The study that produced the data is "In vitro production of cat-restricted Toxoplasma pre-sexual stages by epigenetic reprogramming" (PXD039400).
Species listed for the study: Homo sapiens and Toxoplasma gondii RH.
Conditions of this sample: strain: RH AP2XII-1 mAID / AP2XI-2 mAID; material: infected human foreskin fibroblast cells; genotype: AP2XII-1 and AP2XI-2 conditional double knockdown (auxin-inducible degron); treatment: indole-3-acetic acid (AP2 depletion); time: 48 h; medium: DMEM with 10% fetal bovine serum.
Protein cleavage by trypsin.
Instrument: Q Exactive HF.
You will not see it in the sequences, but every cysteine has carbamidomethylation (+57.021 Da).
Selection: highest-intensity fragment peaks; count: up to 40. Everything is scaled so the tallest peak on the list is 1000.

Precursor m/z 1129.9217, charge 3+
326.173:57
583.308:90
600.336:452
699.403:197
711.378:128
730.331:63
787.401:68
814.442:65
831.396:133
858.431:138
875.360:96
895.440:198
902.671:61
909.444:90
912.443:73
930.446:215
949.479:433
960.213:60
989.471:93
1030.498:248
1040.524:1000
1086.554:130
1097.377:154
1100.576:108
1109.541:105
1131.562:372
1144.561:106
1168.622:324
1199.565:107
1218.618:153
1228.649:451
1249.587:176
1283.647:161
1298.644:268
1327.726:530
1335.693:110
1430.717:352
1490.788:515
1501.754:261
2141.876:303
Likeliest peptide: KLPDGSLIEFAGVYPLDAAFDKPEDVPQDIK (0.90)
Theoretical neutral mass: 3386.7286 Da
From protein: Enoyl-acyl carrier reductase (BN1205_000410, A0A0F7VDP1)
Organism: Toxoplasma gondii
Peak identities: [(600.336, "y5"), (699.403, "y6"), (1040.524, "y9"), (1168.622, "y10"), (1283.647, "y11"), (1430.717, "y12"), (1501.754, "y13"), (949.479, "y17²⁺"), (1228.649, "b12"), (1327.726, "b13"), (1490.788, "b14"), (583.308, "y5-NH3"), (326.173, "internal LPD")]